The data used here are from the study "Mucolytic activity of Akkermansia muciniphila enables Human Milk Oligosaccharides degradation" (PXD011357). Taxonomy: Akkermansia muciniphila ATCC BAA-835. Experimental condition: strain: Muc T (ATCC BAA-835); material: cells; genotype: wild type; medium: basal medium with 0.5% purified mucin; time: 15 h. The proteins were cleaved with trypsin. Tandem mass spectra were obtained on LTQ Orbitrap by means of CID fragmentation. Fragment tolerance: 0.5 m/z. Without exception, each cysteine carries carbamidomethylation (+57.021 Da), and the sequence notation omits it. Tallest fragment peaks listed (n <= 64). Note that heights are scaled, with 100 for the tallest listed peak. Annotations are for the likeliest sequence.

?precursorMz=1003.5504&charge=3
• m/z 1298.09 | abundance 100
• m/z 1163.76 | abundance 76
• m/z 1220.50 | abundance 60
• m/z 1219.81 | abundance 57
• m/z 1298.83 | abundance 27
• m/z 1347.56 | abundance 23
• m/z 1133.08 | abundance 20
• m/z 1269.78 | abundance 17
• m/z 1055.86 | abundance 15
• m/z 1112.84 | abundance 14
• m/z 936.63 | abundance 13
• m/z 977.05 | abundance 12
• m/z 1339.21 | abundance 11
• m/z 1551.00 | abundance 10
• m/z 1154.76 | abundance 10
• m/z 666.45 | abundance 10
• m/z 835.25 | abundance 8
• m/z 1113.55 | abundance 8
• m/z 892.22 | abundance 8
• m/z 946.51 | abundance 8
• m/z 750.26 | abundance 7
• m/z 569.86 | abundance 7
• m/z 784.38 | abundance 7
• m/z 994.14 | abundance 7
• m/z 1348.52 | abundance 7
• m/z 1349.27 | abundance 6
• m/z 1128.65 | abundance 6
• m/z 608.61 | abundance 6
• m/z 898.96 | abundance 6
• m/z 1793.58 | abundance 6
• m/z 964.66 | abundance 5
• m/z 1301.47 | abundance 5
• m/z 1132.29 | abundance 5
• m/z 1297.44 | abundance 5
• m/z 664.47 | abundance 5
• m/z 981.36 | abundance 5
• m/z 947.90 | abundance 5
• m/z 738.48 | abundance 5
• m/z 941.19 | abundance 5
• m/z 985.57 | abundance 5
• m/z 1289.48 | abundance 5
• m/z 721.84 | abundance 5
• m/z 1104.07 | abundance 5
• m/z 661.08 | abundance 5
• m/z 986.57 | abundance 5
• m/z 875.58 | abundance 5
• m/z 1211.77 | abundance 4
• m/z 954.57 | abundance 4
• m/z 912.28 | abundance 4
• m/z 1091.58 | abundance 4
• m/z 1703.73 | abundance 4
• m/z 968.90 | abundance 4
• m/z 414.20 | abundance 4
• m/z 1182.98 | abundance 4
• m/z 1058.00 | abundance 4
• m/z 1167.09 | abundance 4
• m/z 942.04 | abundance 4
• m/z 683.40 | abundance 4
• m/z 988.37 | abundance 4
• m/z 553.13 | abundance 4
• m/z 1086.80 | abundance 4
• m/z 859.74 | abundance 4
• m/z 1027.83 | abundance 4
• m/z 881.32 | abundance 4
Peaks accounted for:
414.20	b(4)+
666.45	b(7)-NH3+
683.40	b(7)+
721.84	y(14)++
750.26	y(15)++
784.38	b(8)+
835.25	y(17)++
875.58	y(8)+
881.32	b(9)-NH3+
892.22	y(18)++
898.96	y(28)+++
936.63	y(29)+++
946.51	y(9)+
977.05	y(20)++
1027.83	y(21)++
1055.86	y(22)++
1112.84	y(23)++
1154.76	y(24)-H2O++
1163.76	y(24)++
1167.09	b(25)++
1220.50	y(25)++
1269.78	y(26)++
1298.09	y(27)++
1347.56	y(28)++
Potential peptides:
#1 SNLVGVITNGTAVLGLGNIGPDAAKPVM[+15.9949]EGK (good, 85%)
Modifications: oxidation on M28
Monoisotopic mass: 3007.6012 Da
Matched intensity: 58%